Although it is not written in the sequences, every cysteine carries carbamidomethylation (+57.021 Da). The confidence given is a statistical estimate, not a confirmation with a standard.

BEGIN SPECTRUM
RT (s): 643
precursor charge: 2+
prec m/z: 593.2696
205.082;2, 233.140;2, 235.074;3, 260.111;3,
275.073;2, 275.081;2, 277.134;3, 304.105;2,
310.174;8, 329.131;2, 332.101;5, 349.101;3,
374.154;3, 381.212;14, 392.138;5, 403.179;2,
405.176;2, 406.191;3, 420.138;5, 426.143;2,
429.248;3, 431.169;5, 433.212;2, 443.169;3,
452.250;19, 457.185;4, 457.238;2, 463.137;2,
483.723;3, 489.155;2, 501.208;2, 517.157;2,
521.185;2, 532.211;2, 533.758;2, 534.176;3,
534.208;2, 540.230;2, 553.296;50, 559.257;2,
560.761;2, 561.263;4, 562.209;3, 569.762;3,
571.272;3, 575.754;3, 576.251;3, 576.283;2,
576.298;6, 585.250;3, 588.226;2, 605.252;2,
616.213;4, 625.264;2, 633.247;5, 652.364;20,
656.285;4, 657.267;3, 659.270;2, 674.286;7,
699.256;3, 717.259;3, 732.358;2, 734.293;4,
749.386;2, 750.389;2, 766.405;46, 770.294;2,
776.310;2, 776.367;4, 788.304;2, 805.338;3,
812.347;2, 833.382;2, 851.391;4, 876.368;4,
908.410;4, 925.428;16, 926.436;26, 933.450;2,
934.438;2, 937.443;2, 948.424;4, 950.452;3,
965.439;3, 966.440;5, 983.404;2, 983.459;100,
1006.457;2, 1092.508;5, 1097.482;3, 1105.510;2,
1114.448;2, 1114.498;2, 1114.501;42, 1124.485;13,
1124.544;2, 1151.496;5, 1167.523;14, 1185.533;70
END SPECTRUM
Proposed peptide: AMGCNVTAAYK
Match confidence: 0.99
Not ruled out: none found
Precursor error: -6.0 ppm; Cleavage: one end was not made by the enzyme; Stretches of unproven order: Y10-K11
Peaks accounted for:
mz,ion
983.459,y9+
1185.533,parent+
553.296,y5+
766.405,y7+
1114.501,y10+
926.436,y8+
652.364,y6+
452.250,y4+
381.212,y3+
310.174,y2+
966.440,y9-NH3+
431.169,GCNV internal
332.101,GCN internal
392.138,a4+
420.138,b4+
633.247,b6+
876.368,b9+
734.293,b7+
483.723,y9-NH3++
1097.482,y10-NH3+
805.338,b8+
534.176,b5+
349.101,MGC internal
517.157,b5-NH3+
605.252,a6+
749.386,y7-NH3+
788.304,b8-NH3+
275.081,CN internal

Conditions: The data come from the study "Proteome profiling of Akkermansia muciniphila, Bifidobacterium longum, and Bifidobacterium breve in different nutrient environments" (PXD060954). The sample comes from Akkermansia muciniphila ATCC BAA-835. The sample: strain: ATCC BAA-835; treatment: monoculture; medium: BHI base medium; material: cell pellet; time: 24 h. The digest was prepared with trypsin. Source instrument: timsTOF Pro.